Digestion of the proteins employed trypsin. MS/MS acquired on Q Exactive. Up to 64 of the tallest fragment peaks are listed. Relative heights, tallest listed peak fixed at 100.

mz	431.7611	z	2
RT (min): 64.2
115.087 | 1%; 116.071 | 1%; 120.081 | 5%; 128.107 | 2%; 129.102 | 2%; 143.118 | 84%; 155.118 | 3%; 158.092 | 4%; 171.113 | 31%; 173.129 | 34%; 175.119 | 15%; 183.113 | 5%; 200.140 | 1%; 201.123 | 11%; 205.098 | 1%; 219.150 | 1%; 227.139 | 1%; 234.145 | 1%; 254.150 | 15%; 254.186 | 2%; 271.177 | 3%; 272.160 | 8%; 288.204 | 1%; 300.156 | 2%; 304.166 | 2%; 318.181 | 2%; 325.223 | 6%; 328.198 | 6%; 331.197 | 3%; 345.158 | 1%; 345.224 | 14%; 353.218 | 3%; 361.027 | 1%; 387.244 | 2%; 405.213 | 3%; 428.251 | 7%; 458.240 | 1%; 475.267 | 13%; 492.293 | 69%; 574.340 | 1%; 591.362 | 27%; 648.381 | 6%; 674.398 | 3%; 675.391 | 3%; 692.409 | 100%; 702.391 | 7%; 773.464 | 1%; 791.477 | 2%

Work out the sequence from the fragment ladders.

The precursor has m/z 431.7611 and charge 2+, which gives a neutral mass of 861.508 Da.

Here is the y series, read from the C-terminus and starting from water plus a proton (19.018):
y1 175.119: +156.101 = R
y2 288.204: +113.085 = L/I
y3 345.224: +57.020 = G
y4 492.293: +147.069 = F
y5 591.362: +99.069 = V
y6 692.409: +101.047 = T
y7 791.477: +99.068 = V
Beyond the last y ion, up to the whole peptide (MH+): 71.04 = A

b ions in order from the N-terminus, measured from a proton (1.007):
b2 171.113: +170.106 = a gap that fits A + V, or G + L/I (order open)
b3 272.160: +101.047 = T

The peptide comes out as AVTVFGIR, calculated mass 861.507 Da. Telling L from I takes more than these masses.

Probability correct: 99%
Matched peaks:
y1 175.119
y2 288.204
y3 345.224
y4 492.293
y5 591.362
y6 692.409
y7 791.477
b2 171.113
b3 272.160
y1-NH3 158.092
y2-NH3 271.177
y3-NH3 328.198
y4-NH3 475.267
y5-NH3 574.340
y6-H2O 674.398
y7-H2O 773.464
b3-H2O 254.150
b4-H2O 353.218
a2 143.118
VT-CO internal 173.129
VT-H2O internal 183.113
VT internal 201.123
FG internal 205.098
VFG internal 304.166
FGI internal 318.181
TVFG internal 405.213
immonium F 120.081